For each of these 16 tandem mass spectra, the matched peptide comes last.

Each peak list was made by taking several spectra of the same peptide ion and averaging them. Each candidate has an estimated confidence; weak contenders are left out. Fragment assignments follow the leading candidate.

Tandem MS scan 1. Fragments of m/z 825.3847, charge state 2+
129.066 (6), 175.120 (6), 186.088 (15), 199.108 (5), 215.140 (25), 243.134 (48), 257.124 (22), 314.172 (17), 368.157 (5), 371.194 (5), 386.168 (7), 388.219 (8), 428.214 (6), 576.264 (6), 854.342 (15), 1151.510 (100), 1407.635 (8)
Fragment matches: 175.120 y1+ +R, 854.342 y8+, 1151.510 y11+ +PTV, 576.264 y11++, 1407.635 y14+ +AGQ, 243.134 b2+ +IE, 314.172 b3+ +A, 371.194 b4+ +G, 215.140 a2+, 129.066 internal AG, 186.088 internal GQ, 199.108 internal PT, 257.124 internal AGQ, 386.168 internal EAGQ
Proposed peptides:
1) IEAGQPTVCSETCVGR, 90%

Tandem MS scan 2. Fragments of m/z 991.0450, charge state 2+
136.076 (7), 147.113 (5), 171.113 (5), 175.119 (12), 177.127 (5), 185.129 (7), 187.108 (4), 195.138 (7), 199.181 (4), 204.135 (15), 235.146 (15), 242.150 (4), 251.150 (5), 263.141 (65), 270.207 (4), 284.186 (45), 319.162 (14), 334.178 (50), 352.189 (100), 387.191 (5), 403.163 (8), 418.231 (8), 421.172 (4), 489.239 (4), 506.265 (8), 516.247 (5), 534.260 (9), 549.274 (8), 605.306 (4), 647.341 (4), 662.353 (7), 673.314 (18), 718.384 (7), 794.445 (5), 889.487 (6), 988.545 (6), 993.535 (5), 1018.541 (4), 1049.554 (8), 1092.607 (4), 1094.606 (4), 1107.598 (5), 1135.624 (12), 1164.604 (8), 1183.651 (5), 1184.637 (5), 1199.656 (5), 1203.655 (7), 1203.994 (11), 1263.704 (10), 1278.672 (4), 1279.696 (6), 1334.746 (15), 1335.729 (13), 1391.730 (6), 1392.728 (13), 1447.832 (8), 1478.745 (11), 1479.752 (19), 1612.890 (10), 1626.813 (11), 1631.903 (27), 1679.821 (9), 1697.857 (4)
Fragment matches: 147.113 y1+ +K, 204.135 y2+ +G, 319.162 y3+ +D, 418.231 y4+ +V, 549.274 y5+ +M, 662.353 y6+ +L, 889.487 y8+ +NI, 988.545 y9+ +V, 1135.624 y10+ +F, 1263.704 y11+ +K, 1334.746 y12+ +A, 1447.832 y13+ +L, 421.172 b4+, 534.260 b5+ +L, 647.341 b6+ +L, 718.384 b7+ +A, 993.535 b9+ +KF, 1092.607 b10+ +V, 187.108 y2-NH3+, 403.163 b4-H2O+, 516.247 b5-H2O+, 506.265 a5+, 387.191 internal GSEL, 1335.729 y12+ isotope
Proposed peptides:
1) FGSELLAKFVNILMVDGK, 99%

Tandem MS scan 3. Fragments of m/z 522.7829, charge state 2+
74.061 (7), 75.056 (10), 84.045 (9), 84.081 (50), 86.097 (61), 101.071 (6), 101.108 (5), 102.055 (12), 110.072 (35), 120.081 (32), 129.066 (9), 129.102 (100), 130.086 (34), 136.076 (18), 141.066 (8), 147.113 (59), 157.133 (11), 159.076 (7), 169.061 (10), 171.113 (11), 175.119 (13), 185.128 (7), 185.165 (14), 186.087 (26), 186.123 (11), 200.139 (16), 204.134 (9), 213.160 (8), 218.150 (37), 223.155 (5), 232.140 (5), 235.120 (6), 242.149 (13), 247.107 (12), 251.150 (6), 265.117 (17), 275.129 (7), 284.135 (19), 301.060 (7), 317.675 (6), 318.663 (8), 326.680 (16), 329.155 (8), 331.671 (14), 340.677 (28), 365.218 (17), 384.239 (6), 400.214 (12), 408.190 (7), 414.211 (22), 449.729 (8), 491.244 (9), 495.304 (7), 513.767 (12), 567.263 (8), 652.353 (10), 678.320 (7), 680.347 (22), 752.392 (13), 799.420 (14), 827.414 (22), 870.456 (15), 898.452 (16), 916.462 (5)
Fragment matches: 147.113 y1+ +K, 218.150 y2+ +A, 365.218 y3+ +F, 329.155 b3+ +GRD, 567.263 b5+ +HT, 284.135 b5++, 680.347 b6+ +L, 340.677 b6++, 827.414 b7+ +F, 414.211 b7++, 898.452 b8+ +A, 449.729 b8++, 129.102 y1-H2O+, 130.086 y1-NH3+, 200.139 y2-H2O+, 275.129 b5-H2O++, 331.671 b6-H2O++, 652.353 a6+, 799.420 a7+, 870.456 a8+, 74.061 imm. T, 84.081 imm. K-NH3, 86.097 imm. L/I, 101.108 imm. K, 110.072 imm. H, 120.081 imm. F
Proposed peptides:
1) GRDHTLFAK, 99%

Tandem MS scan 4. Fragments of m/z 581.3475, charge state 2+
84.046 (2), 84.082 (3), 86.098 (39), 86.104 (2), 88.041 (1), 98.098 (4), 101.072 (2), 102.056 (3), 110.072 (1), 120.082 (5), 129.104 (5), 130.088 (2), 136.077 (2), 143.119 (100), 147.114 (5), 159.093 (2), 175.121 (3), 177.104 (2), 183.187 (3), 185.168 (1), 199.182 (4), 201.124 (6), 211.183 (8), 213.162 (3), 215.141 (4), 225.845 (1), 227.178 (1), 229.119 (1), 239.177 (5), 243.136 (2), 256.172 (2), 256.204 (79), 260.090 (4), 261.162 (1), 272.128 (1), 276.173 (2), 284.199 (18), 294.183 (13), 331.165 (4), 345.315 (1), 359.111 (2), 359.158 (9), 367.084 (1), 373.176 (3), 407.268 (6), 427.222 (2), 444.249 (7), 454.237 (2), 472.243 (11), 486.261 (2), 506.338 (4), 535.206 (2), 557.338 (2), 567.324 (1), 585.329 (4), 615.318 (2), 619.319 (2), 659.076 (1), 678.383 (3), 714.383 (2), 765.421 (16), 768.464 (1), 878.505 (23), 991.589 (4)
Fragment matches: 147.114 y1+ +K, 294.183 y2+ +F, 407.268 y3+ +I, 506.338 y4+ +V, 678.383 y6+ +GD, 765.421 y7+ +S, 878.505 y8+ +I, 991.589 y9+ +L, 284.199 b2+ +(cam)-LL, 129.104 y1-H2O+, 130.088 y1-NH3+, 276.173 y2-H2O+, 143.119 a1+, 256.204 a2+, 185.168 internal VI-CO, 199.182 internal LI-CO, 201.124 internal IS, 213.162 internal VI, 227.178 internal LI, 260.090 internal SGD, 261.162 internal IF, 272.128 internal GDV, 359.158 internal SGDV, 373.176 internal ISGD, 84.082 imm. K-NH3, 86.098 imm. L/I, 88.041 imm. D, 120.082 imm. F
Proposed peptides:
1) (cam)-LLISGDVIFK, 99%

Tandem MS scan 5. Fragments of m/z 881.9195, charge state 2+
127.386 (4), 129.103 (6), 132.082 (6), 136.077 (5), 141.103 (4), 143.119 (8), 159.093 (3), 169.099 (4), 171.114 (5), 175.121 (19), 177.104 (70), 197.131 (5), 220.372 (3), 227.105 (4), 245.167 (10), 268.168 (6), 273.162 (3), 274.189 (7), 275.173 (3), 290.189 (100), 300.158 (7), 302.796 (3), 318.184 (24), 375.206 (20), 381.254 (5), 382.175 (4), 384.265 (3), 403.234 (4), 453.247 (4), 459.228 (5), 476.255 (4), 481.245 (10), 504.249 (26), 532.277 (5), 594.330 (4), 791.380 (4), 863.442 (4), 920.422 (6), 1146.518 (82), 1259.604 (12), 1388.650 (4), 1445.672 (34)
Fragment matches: 175.121 y1+ +R, 274.189 y2+ +V, 403.234 y3+ +E, 532.277 y4+ +E, 791.380 y6+ +C(cam)V, 920.422 y7+ +E, 1146.518 y9+ +PE, 1259.604 y10+ +L, 1388.650 y11+ +E, 1445.672 y12+ +G, 318.184 b2+ +(cam)-FI, 375.206 b3+ +G, 504.249 b4+ +E, 177.104 a1+, 290.189 a2+, 476.255 a4+, 143.119 internal IG-CO, 171.114 internal IG, 227.105 internal PE, 300.158 internal IGE
Proposed peptides:
1) (cam)-FIGELPEEC(cam)VEEVR, 99%

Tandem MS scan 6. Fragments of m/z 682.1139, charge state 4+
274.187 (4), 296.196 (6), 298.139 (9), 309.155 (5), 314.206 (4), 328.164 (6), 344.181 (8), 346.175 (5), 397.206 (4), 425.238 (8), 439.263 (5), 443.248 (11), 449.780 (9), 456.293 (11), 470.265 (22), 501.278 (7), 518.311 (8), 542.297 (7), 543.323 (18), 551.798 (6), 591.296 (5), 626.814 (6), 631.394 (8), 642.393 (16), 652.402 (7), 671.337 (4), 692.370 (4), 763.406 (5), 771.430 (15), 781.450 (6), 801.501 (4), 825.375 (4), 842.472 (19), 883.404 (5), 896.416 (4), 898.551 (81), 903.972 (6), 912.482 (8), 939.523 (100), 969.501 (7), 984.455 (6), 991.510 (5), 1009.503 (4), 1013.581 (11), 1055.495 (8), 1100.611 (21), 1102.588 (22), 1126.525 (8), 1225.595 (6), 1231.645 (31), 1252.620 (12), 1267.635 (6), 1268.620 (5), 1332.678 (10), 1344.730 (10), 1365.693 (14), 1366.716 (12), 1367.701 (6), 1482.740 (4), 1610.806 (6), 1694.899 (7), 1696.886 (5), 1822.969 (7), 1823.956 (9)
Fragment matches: 274.187 y2+ +VR, 518.311 y4+ +ML, 631.394 y5+ +I, 801.501 y7+ +GL, 898.551 y8+ +P, 449.780 y8++, 1013.581 y9+ +D, 1100.611 y10+ +S, 652.402 b6+, 781.450 b7+ +E, 912.482 b8+ +M, 969.501 b9+ +G, 591.296 b11++ +PD, 1252.620 b12+ +A, 626.814 b12++, 1365.693 b13+ +L, 542.297 y10-NH3++, 296.196 internal PVV, 397.206 internal PDAL, 425.238 internal PVVE, 1366.716 b13+ isotope, 1367.701 b13+ 2nd isotope
Proposed peptides:
1) DLKPVVEMGPDALIM(ox)SDPGLIMLVR, 99%

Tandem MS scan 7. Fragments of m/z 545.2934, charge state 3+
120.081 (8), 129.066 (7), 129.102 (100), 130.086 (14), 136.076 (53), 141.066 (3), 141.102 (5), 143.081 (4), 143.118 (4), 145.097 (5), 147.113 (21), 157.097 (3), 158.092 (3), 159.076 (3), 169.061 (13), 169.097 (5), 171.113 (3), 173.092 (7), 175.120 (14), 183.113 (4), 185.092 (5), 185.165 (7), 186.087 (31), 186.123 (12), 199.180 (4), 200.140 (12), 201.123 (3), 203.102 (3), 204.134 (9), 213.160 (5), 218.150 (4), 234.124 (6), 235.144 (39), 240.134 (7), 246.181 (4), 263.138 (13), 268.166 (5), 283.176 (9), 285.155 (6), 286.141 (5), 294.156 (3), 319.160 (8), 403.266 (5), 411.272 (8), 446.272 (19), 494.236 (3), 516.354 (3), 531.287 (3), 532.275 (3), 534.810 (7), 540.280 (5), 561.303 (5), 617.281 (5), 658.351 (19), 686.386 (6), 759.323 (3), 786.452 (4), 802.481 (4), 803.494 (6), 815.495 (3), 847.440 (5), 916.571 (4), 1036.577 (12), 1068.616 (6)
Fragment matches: 147.113 y1+ +K, 403.266 y4+ +AGK, 157.097 b2+ +GV, 294.156 b3+ +H, 617.281 b6+ +EGH, 494.236 b10++, 130.086 y1-NH3+, 129.102 a2+
Proposed peptides:
1) GVHEGHVAAEVI(diox)AGKK, 90%

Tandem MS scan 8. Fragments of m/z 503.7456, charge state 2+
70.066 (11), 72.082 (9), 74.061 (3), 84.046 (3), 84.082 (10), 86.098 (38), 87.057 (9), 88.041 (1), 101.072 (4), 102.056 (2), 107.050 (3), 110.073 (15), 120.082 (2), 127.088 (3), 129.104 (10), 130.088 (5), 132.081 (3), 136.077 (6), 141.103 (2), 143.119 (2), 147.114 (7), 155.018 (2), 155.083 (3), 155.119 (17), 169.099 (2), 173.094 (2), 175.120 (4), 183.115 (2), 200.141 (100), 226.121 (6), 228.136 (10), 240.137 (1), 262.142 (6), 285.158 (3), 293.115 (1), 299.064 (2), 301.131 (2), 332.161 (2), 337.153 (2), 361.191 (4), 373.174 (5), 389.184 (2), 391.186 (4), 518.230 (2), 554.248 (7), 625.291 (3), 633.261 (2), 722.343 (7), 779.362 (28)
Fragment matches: 147.114 y1+ +K, 262.142 y2+ +D, 391.186 y3+ +E, 554.248 y4+ +Y, 625.291 y5+ +A, 722.343 y6+ +P, 779.362 y7+ +G, 228.136 b2+ +(cam)-GI, 285.158 b3+ +G, 129.104 y1-H2O+, 130.088 y1-NH3+, 373.174 y3-H2O+, 87.057 a1+, 200.141 a2+, 127.088 internal GP-CO, 141.103 internal PA-CO, 155.083 internal GP, 169.099 internal PA, 226.121 internal GPA, 293.115 internal YE, 332.161 internal PAY, 389.184 internal GPAY, 70.066 imm. P, 84.046 imm. E-H2O, 84.082 imm. K-NH3, 86.098 imm. L/I, 88.041 imm. D, 102.056 imm. E, 136.077 imm. Y
Proposed peptides:
1) (cam)-GIGPAYEDK, 99%

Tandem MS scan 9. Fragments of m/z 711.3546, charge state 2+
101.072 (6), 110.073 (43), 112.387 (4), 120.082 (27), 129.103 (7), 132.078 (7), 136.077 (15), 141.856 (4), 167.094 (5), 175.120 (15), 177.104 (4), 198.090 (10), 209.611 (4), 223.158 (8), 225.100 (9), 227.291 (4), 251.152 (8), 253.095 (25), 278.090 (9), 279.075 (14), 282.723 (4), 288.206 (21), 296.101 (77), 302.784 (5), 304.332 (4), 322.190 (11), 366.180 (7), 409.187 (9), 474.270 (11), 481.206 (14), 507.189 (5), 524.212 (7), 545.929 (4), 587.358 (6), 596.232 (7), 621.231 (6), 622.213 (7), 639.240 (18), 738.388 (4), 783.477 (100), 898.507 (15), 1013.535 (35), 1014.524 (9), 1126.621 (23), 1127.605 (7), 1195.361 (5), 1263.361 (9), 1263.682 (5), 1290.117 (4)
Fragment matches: 175.120 y1+ +R, 288.206 y2+ +L, 474.270 y4+ +GE, 587.358 y5+ +I, 783.477 y7+ +PV, 898.507 y8+ +D, 1013.535 y9+ +D, 1126.621 y10+ +L, 1263.682 y11+ +H, 296.101 b2+ +(carb)-DH, 409.187 b3+ +L, 524.212 b4+ +D, 639.240 b5+ +D, 278.090 b2-H2O+, 621.231 b5-H2O+, 223.158 internal HL-CO, 251.152 internal HL, 366.180 internal HLD, 481.206 internal HLDD, 110.073 imm. H, 1014.524 y9+ isotope, 1127.605 y10+ isotope
Proposed peptides:
1) (carb)-DHLDDPVIGELR, 99%

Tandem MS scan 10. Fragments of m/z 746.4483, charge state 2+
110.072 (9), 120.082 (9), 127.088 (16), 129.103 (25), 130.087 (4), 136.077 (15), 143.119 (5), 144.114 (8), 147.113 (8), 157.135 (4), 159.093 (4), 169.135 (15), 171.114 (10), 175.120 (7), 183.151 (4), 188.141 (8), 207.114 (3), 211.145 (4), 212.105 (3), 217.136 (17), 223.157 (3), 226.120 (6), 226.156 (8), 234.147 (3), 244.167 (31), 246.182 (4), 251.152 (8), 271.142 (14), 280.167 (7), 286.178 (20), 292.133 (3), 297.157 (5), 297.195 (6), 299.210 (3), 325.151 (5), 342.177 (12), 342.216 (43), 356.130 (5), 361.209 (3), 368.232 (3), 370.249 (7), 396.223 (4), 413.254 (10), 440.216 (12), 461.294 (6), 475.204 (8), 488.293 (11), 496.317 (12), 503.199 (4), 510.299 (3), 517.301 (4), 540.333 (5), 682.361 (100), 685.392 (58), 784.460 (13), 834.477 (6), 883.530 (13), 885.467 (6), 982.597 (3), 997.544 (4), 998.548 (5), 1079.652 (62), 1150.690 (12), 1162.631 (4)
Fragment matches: 147.113 y1+ +K, 246.182 y2+ +V, 361.209 y3+ +D, 517.301 y5+ +GV, 685.392 y7+ +PA, 784.460 y8+ +V, 883.530 y9+ +V, 982.597 y10+ +V, 1079.652 y11+ +P, 540.333 y11++, 1150.690 y12+ +A, 171.114 b2+ +VA, 342.216 b3+ +K(carb), 413.254 b4+ +A, 129.103 y1-H2O+, 130.087 y1-NH3+, 396.223 b4-NH3+, 143.119 a2+, 226.120 internal PAG, 440.216 internal PAGVD
Proposed peptides:
1) VAK(carb)APVVVPAGVDVK, 99%

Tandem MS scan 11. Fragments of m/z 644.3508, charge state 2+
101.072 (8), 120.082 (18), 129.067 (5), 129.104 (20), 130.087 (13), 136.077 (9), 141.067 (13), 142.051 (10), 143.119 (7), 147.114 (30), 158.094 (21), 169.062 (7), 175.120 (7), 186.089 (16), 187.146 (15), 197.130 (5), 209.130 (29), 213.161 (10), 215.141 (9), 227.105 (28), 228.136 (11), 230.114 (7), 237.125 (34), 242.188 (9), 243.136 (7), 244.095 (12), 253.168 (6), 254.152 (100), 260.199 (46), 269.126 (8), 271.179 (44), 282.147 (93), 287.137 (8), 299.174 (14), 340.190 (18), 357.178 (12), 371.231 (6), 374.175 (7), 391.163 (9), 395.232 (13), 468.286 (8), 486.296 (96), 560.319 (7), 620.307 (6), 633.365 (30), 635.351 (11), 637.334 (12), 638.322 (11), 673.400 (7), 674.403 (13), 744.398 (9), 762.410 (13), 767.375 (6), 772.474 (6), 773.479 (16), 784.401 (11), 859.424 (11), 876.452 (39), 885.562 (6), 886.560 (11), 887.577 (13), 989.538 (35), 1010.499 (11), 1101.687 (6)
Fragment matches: 147.114 y1+ +K, 260.199 y2+ +L, 486.296 y4+ +PE, 633.365 y5+ +F, 762.410 y6+ +E, 876.452 y7+ +N, 989.538 y8+ +L, 186.089 b1+ +(cam)-Q, 299.174 b2+ +L, 129.104 y1-H2O+, 130.087 y1-NH3+, 242.188 y2-H2O+, 371.231 y3-H2O+, 468.286 y4-H2O+, 744.398 y6-H2O+, 859.424 y7-NH3+, 282.147 b2-NH3+, 395.232 b3-NH3+, 637.334 b5-H2O+, 638.322 b5-NH3+, 784.401 b6-H2O+, 1010.499 b8-H2O+, 158.094 a1+, 271.179 a2+, 635.351 precursor-H2O++, 215.141 internal EL-CO, 227.105 internal PE, 228.136 internal LN, 243.136 internal EL, 244.095 internal NE, 340.190 internal PEL, 357.178 internal LNE, 374.175 internal EFP, 391.163 internal NEF, 101.072 imm. Q, 120.082 imm. F
Proposed peptides:
1) (cam)-QLLNEFPELK, 99%

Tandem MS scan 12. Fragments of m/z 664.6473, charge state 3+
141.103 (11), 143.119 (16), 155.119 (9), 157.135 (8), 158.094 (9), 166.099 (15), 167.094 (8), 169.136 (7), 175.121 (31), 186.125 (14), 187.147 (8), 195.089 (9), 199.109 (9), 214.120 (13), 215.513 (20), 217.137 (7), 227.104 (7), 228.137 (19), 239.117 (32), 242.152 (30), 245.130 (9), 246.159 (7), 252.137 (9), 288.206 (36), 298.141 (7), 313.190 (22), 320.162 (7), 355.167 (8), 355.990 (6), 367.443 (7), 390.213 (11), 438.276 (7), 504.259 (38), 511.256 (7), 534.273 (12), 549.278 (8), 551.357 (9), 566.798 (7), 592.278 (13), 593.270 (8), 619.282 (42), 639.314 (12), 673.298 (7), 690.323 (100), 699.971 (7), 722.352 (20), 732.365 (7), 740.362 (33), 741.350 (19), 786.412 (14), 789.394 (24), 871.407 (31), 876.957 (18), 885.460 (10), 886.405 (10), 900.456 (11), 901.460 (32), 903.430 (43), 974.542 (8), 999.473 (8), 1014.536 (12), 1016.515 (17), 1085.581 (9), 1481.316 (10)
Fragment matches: 175.121 y1+ +R, 246.159 y2+ +A, 390.213 y4+ +SG, 504.259 y5+ +N, 619.282 y6+ +D, 690.323 y7+ +A, 789.394 y8+ +V, 903.430 y9+ +N, 1016.515 y10+ +L, 245.130 b2+ +MI, 158.094 y1-NH3+, 673.298 y7-NH3+, 886.405 y9-NH3+, 217.137 a2+
Proposed peptides:
1) MIQEQT(gg)MLNVADNSGAR, 99%

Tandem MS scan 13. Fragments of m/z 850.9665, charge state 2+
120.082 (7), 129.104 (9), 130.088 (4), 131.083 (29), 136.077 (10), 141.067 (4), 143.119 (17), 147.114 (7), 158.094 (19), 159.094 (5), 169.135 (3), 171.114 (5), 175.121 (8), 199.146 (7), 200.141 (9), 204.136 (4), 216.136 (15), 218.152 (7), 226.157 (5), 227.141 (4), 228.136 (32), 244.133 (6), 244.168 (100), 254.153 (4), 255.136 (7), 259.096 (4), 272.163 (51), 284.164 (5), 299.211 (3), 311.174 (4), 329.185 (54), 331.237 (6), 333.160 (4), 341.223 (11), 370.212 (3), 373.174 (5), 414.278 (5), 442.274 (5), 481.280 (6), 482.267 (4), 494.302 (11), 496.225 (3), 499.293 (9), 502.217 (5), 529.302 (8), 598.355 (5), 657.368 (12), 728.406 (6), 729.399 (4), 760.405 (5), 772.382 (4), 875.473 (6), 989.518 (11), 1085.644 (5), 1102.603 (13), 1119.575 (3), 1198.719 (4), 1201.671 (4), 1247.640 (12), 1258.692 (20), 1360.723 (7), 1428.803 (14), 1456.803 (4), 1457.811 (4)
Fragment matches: 147.114 y1+ +K, 218.152 y2+ +A, 331.237 y3+ +L, 494.302 y4+ +Y, 657.368 y5+ +Y, 728.406 y6+ +A, 875.473 y7+ +F, 989.518 y8+ +N, 1102.603 y9+ +I, 1201.671 y10+ +V, 1258.692 y11+ +G, 1428.803 y13+ +GI, 129.104 y1-H2O+, 130.088 y1-NH3+, 200.141 y2-H2O+, 255.136 b2-H2O+, 482.267 b5-H2O+, 228.136 internal GIG, 333.160 internal NFA, 341.223 internal LGIG, 496.225 internal NFAY, 120.082 imm. F, 136.077 imm. Y, 729.399 y6+ isotope
Proposed peptides:
1) (cm)-TLGIGVINFAYYLAK, 99%

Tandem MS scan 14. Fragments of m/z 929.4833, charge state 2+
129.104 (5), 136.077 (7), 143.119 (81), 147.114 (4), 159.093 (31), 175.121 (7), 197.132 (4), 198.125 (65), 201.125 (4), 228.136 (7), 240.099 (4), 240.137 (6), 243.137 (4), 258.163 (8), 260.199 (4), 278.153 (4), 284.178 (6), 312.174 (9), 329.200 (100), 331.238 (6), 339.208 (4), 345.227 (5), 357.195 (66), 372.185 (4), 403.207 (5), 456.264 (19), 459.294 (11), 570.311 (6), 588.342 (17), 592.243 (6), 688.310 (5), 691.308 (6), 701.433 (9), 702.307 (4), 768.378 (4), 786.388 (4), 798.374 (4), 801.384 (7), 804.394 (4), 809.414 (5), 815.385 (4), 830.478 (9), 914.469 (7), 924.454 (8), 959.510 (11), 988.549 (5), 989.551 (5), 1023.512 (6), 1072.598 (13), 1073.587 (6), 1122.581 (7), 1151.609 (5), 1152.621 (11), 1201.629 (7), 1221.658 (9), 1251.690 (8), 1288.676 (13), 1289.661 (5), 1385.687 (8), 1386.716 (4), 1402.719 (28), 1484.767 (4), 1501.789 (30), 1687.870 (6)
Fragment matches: 147.114 y1+ +K, 260.199 y2+ +L, 331.238 y3+ +A, 459.294 y4+ +Q, 588.342 y5+ +E, 701.433 y6+ +I, 830.478 y7+ +E, 959.510 y8+ +E, 1072.598 y9+ +L, 1201.629 y10+ +E, 1288.676 y11+ +S, 1402.719 y12+ +N, 1501.789 y13+ +V, 1687.870 y14+ +W, 357.195 b2+ +(cam)-IW, 456.264 b3+ +V, 570.311 b4+ +N, 786.388 b6+ +SE, 129.104 y1-H2O+, 1385.687 y12-NH3+, 1484.767 y13-NH3+, 768.378 b6-H2O+, 143.119 a1+, 329.200 a2+, 243.137 internal EL, 372.185 internal ELE, 159.093 imm. W, 1073.587 y9+ isotope, 1289.661 y11+ isotope
Proposed peptides:
1) (cam)-IWVNSELEEIEQALK, 99%

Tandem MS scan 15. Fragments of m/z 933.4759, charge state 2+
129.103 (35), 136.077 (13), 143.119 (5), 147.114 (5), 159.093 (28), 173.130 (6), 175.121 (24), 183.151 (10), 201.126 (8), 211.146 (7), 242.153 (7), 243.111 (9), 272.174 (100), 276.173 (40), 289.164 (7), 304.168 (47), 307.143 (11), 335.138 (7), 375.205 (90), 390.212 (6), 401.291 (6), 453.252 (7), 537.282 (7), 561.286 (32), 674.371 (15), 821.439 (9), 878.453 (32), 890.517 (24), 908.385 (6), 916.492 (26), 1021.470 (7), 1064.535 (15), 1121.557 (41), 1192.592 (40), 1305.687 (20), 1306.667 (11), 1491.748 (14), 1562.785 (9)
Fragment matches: 175.121 y1+ +R, 289.164 y3+ +GG, 390.212 y4+ +T, 537.282 y5+ +F, 821.439 y8+ +NVA, 878.453 y9+ +G, 1064.535 y10+ +W, 1121.557 y11+ +G, 1192.592 y12+ +A, 1305.687 y13+ +L, 1491.748 y14+ +W, 1562.785 y15+ +A, 304.168 b2+ +(cam)-VF, 375.205 b3+ +A, 561.286 b4+ +W, 674.371 b5+ +L, 129.103 a1+, 276.173 a2+, 242.153 internal LAG, 159.093 imm. W
Proposed peptides:
1) (cam)-VFAWLAGWGNVAFTGGR, 99%

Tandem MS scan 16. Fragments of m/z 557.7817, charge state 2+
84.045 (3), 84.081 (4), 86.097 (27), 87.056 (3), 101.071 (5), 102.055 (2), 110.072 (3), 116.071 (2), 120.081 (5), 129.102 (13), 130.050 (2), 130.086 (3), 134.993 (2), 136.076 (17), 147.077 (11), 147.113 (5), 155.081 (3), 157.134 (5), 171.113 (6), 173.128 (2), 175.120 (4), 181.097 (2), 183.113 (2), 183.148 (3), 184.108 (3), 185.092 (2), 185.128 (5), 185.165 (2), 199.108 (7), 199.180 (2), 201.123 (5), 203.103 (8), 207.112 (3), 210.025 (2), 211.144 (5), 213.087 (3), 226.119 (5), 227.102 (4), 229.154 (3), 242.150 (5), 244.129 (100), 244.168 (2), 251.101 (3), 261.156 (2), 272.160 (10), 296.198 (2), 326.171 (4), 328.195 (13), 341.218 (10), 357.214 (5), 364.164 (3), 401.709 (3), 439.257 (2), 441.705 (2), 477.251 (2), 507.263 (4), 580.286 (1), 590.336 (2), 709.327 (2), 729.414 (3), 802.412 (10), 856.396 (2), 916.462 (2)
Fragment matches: 147.113 y1+ +K, 261.156 y2+ +N, 364.164 y3+ +C, 477.251 y4+ +L, 590.336 y5+ +I, 802.412 y7+ +PD, 401.709 y7++, 916.462 y8+ +N, 507.263 y9++ +P, 199.108 b2+ +TP, 129.102 y1-H2O+, 130.086 y1-NH3+, 244.129 y2-NH3+, 181.097 b2-H2O+, 171.113 a2+, 185.092 internal PD-CO, 213.087 internal PD, 326.171 internal PDI, 439.257 internal PDIL, 84.081 imm. K-NH3, 86.097 imm. L/I, 87.056 imm. N
Proposed peptides:
1) TPNPDILCNK, 99%

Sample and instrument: The sample material stems from Escherichia coli. Fragmentation method: HCD.